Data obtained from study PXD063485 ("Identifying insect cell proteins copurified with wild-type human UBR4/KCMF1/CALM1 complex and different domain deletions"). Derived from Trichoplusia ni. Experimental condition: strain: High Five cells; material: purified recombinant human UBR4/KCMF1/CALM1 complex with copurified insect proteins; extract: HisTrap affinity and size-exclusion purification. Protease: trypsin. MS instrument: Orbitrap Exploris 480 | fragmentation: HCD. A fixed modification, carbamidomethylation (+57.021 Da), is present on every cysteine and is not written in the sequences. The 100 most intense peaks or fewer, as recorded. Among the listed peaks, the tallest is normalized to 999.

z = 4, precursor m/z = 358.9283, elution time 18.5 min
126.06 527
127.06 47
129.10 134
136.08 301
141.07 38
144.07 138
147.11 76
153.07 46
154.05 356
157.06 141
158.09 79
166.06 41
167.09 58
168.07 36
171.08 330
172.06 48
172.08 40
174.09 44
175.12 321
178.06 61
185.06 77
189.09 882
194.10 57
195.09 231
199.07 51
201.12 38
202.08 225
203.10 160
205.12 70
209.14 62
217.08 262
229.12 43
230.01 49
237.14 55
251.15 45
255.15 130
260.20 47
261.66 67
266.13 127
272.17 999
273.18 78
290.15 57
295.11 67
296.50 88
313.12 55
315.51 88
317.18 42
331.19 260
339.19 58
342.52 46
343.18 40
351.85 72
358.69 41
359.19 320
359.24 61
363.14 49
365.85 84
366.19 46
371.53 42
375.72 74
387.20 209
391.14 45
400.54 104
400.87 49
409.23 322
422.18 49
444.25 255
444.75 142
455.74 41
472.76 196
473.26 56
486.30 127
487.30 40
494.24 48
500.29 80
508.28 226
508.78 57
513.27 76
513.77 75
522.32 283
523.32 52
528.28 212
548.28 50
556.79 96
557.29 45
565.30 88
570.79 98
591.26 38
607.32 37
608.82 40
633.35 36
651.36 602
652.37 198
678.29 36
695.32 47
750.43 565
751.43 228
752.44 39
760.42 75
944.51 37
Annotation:
y1	175.12
y2	272.17
y3	409.23
y3++	205.12
y4	522.32
y4++	261.66
y5	651.36
y6	750.43
y6++	375.72
y7++	444.25
y7+++	296.50
y8	944.51
y8++	472.76
y8+++	315.51
y9++	508.28
y9+++	339.19
y10++	565.30
y11++	608.82
b2	217.08
y1-NH3	158.09
y2-NH3	255.15
y5-H2O	633.35
y5-H2O++	317.18
y10-NH3++	556.79
b2-H2O	199.07
a2	189.09
int(GH-CO)	167.09
int(SN-CO)	174.09
int(GH)	195.09
int(VE-CO)	201.12
int(SN)	202.08
int(HV-CO)	209.14
int(VE)	229.12
int(HV)	237.14
int(LH)	251.15
int(AGH)	266.13
y2 M+1	273.18
y7++ M+1	444.75
y8++ M+1	473.26
y9++ M+1	508.78
y4 M+1	523.32
y10-NH3++ M+1	557.29
y5 M+1	652.37
y6 M+1	751.43
y6 M+2	752.44
Interpretation: SESNAGHVELHPR
Posterior probability: 99%
Mods: none
Formula: C59H93N21O21
Theoretical neutral mass: 1431.6855 Da
Mass error: -1.0 ppm
Share of listed intensity explained: 58%
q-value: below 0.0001
Taxon: Trichoplusia ni